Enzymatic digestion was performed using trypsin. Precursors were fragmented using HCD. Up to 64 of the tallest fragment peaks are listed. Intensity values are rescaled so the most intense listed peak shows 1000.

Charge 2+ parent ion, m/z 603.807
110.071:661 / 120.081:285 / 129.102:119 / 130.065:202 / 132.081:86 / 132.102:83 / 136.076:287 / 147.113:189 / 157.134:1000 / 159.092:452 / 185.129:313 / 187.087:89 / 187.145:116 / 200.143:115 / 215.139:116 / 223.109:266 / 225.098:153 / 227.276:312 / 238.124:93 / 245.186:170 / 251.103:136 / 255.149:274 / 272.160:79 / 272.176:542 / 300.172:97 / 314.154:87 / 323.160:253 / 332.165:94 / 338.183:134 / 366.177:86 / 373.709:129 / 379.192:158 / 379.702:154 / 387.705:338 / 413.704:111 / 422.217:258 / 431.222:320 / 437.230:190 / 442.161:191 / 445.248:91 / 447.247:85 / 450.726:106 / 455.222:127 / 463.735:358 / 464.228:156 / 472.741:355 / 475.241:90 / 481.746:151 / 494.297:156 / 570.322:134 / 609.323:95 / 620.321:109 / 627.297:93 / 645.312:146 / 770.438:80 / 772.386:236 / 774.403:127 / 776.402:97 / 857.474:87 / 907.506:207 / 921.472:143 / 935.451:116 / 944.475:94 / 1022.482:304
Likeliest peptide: AISYYDYALK (99%)
Mods: none; Theoretical neutral mass: 1205.5968 Da; Bonds covered: 6 of 9; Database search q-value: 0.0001; Observed mass: 1205.599 Da
Marked peaks:
110.071:661 "n/a" / 120.081:285 "n/a" / 129.102:119 "y1-H2O" / 130.065:202 "n/a" / 132.081:86 "n/a" / 132.102:83 "n/a" / 136.076:287 "imm. Y" / 147.113:189 "y1" / 157.134:1000 "a2" / 159.092:452 "n/a" / 185.129:313 "b2" / 187.087:89 "n/a" / 187.145:116 "n/a" / 200.143:115 "n/a" / 215.139:116 "n/a" / 223.109:266 "n/a" / 225.098:153 "n/a" / 227.276:312 "n/a" / 238.124:93 "n/a" / 245.186:170 "n/a" / 251.103:136 "n/a" / 255.149:274 "n/a" / 272.160:79 "b3" / 272.176:542 "n/a" / 300.172:97 "n/a" / 314.154:87 "n/a" / 323.160:253 "n/a" / 332.165:94 "n/a" / 338.183:134 "n/a" / 366.177:86 "n/a" / 373.709:129 "n/a" / 379.192:158 "n/a" / 379.702:154 "n/a" / 387.705:338 "n/a" / 413.704:111 "n/a" / 422.217:258 "n/a" / 431.222:320 "n/a" / 437.230:190 "n/a" / 442.161:191 "int(YYD)" / 445.248:91 "n/a" / 447.247:85 "n/a" / 450.726:106 "n/a" / 455.222:127 "n/a" / 463.735:358 "n/a" / 464.228:156 "n/a" / 472.741:355 "n/a" / 475.241:90 "n/a" / 481.746:151 "n/a" / 494.297:156 "y4" / 570.322:134 "n/a" / 609.323:95 "y5" / 620.321:109 "n/a" / 627.297:93 "n/a" / 645.312:146 "n/a" / 770.438:80 "n/a" / 772.386:236 "y6" / 774.403:127 "n/a" / 776.402:97 "n/a" / 857.474:87 "n/a" / 907.506:207 "n/a" / 921.472:143 "n/a" / 935.451:116 "y7" / 944.475:94 "n/a" / 1022.482:304 "y8"